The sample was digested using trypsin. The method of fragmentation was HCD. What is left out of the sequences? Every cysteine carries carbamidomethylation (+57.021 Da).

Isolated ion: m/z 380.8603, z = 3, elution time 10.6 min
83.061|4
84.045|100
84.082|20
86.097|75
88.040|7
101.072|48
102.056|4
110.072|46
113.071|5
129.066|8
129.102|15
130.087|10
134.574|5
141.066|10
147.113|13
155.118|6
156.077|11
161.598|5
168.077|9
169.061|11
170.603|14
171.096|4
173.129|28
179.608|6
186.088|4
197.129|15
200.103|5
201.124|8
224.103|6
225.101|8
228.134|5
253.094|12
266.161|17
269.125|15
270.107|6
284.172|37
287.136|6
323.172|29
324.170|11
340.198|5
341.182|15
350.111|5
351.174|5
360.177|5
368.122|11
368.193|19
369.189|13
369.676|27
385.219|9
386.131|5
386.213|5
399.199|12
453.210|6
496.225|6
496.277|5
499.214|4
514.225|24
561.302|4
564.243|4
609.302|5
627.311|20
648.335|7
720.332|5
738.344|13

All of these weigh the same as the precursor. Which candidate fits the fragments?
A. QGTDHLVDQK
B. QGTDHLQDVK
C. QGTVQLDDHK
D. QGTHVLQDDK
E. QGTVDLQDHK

Choice C, QGTVQLDDHK.

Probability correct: 99%
Explained peaks: 147.11 is y1, 284.17 is y2, 399.20 is y3, 200.10 is y3++, 514.23 is y4, 627.31 is y5, 186.09 is b2, 287.14 is b3, 129.10 is y1-H2O, 130.09 is y1-NH3, 266.16 is y2-H2O, 609.30 is y5-H2O, 738.34 is y6-NH3, 369.68 is y6-NH3++, 168.08 is b2-H2O, 169.06 is b2-NH3, 269.13 is b3-H2O, 270.11 is b3-NH3, 368.19 is b4-H2O, 101.07 is a1, 173.13 is internal TV-CO, 201.12 is internal TV, 225.10 is internal DH-CO, 228.13 is internal VQ, 253.09 is internal DH, 368.12 is internal DDH, 84.05 is Imm-Q-NH3, 84.08 is Imm-K-NH3, 86.10 is Imm-L/I, 88.04 is Imm-D, 110.07 is Imm-H